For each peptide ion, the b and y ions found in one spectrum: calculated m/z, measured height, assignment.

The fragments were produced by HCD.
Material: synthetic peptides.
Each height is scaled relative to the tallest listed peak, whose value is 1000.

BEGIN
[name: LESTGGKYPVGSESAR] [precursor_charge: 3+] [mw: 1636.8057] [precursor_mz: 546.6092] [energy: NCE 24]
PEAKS
243.134 320 "b2", 303.646 10 "y6++", 330.166 30 "b3", 333.188 20 "y3", 401.706 60 "y8++"
462.231 20 "y4", 467.237 50 "b9++", 483.238 20 "y9++", 516.772 20 "b10++", 547.285 40 "y10++"
549.263 20 "y5", 575.796 30 "y11++", 604.307 140 "y12++", 606.284 180 "y6", 654.831 120 "y13++"
698.347 1000 "y14++", 705.353 20 "y7", 762.868 100 "y15++", 802.405 60 "y8", 836.415 30 "b8"
965.469 20 "y9"
END

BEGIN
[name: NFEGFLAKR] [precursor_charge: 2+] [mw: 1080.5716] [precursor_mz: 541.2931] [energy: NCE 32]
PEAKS
175.119 190 "y1", 262.119 270 "b2", 303.214 40 "y2", 317.705 20 "y5++", 346.216 60 "y6++"
374.251 140 "y3", 391.161 140 "b3", 410.737 90 "y7++", 448.183 20 "b4", 484.272 200 "y8++"
487.335 190 "y4", 634.404 120 "y5", 691.425 910 "y6", 820.468 1000 "y7", 967.536 50 "y8"
END

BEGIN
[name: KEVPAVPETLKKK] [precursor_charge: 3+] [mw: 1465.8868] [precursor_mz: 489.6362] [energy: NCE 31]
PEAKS
147.113 200 "y1", 227.637 10 "b4++", 258.145 30 "b2", 275.208 40 "y2", 309.221 30 "y5++"
357.213 160 "b3", 403.303 40 "y3", 422.269 1000 "y7++", 454.266 90 "b4", 471.803 40 "y8++"
516.387 40 "y4", 525.303 730 "b5", 555.848 220 "y10++", 596.850 70 "b11++", 605.382 40 "y11++"
617.434 160 "y5", 624.372 380 "b6", 660.898 20 "b12++", 669.903 40 "y12++", 746.477 100 "y6"
843.530 490 "y7", 850.467 20 "b8", 942.598 10 "y8", 1064.599 10 "b10"
END

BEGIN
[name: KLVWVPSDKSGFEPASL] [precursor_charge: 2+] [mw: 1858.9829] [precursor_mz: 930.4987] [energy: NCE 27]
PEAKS
219.134 60 "y2", 242.186 60 "b2", 290.171 20 "y3", 341.255 260 "b3", 387.224 490 "y4"
516.266 40 "y5", 527.334 220 "b4", 617.801 10 "y12++", 626.402 840 "b5", 720.356 20 "y7"
723.455 10 "b6", 737.390 40 "b13++", 785.917 30 "b14++", 821.435 110 "b15++", 864.951 100 "b16++"
925.514 40 "b8", 935.483 50 "y9", 1050.510 10 "y10", 1053.609 20 "b9", 1137.542 40 "y11"
1140.641 10 "b10", 1234.595 1000 "y12", 1333.663 150 "y13", 1344.731 40 "b12", 1473.774 260 "b13"
1519.743 140 "y14", 1618.811 50 "y15", 1731.895 10 "y16"
END

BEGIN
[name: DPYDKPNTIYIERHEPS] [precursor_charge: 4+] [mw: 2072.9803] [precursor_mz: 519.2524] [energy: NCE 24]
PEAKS
106.050 30 "y1", 203.103 164 "y2", 213.087 119 "b2", 313.156 30 "y5++", 376.150 30 "b3"
485.912 15 "y12+++", 515.751 119 "y8++", 528.611 75 "y13+++", 566.953 299 "y14+++", 572.293 45 "y9++"
581.621 30 "b14+++", 621.307 1000 "y15+++", 622.817 15 "y10++", 624.636 90 "b15+++", 625.305 60 "y5"
653.658 60 "y16+++", 728.365 75 "y12++"
END

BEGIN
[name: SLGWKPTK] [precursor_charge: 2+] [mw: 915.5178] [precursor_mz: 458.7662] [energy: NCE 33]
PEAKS
147.113 200 "y1", 201.123 280 "b2", 248.160 90 "y2", 258.145 80 "b3", 330.197 20 "y5++"
345.213 980 "y3", 358.708 190 "y6++", 415.250 150 "y7++", 444.224 30 "b4", 473.308 280 "y4"
659.388 80 "y5", 669.372 10 "b6", 716.409 1000 "y6", 829.493 20 "y7"
END

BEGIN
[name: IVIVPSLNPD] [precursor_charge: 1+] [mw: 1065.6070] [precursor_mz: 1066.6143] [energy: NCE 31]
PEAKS
213.160 690 "b2", 231.098 370 "y2", 326.244 1000 "b3", 345.140 190 "y3", 425.312 260 "b4"
522.365 30 "b5", 609.397 60 "b6", 642.309 990 "y6", 722.481 60 "b7", 741.378 160 "y7"
836.524 50 "b8"
END

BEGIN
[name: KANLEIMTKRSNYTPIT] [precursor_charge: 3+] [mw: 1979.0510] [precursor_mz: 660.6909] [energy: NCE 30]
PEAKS
120.066 330 "y1", 200.139 40 "b2", 233.150 50 "y2", 330.202 430 "y3", 427.266 30 "b4"
431.250 20 "y4", 451.244 30 "b8++", 540.296 50 "y9++", 556.309 110 "b5", 669.393 160 "b6"
693.880 50 "b12++", 775.411 210 "b13++", 800.433 70 "b7", 825.935 1000 "b14++", 874.462 100 "b15++"
901.481 40 "b8", 926.485 40 "y16++", 931.004 220 "b16++"
END

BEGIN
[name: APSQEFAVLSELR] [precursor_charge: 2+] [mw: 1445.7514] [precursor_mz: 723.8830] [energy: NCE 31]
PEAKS
169.097 290 "b2", 175.119 120 "y1", 256.129 120 "b3", 288.203 120 "y2", 384.188 170 "b4"
417.246 90 "y3", 504.278 400 "y4", 513.230 250 "b5", 596.322 40 "y10++", 617.362 680 "y5"
639.838 20 "y11++", 660.299 150 "b6", 688.364 590 "y12++", 716.430 540 "y6", 731.336 90 "b7"
787.467 770 "y7", 830.404 80 "b8", 934.536 1000 "y8", 943.488 40 "b9", 1063.578 680 "y9"
1191.637 210 "y10", 1278.669 580 "y11"
END

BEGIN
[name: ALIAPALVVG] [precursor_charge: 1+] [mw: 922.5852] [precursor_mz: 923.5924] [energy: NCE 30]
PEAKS
175.108 80 "y2", 185.128 470 "b2", 298.213 1000 "b3", 369.250 680 "b4", 466.302 570 "b5"
537.340 820 "b6", 555.350 760 "y6", 650.424 440 "b7", 749.492 370 "b8"
END

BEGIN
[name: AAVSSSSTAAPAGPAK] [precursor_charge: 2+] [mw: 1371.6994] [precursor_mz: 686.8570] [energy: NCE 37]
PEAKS
143.081 180 "b2", 147.113 40 "y1", 218.150 20 "y2", 242.150 130 "b3", 315.203 160 "y3"
329.182 50 "b4", 372.224 280 "y4", 443.261 60 "y5", 540.314 1000 "y6", 611.351 260 "y7"
682.388 150 "y8", 783.436 130 "y9", 870.468 150 "y10", 957.500 140 "y11", 1044.532 130 "y12"
1131.564 160 "y13"
END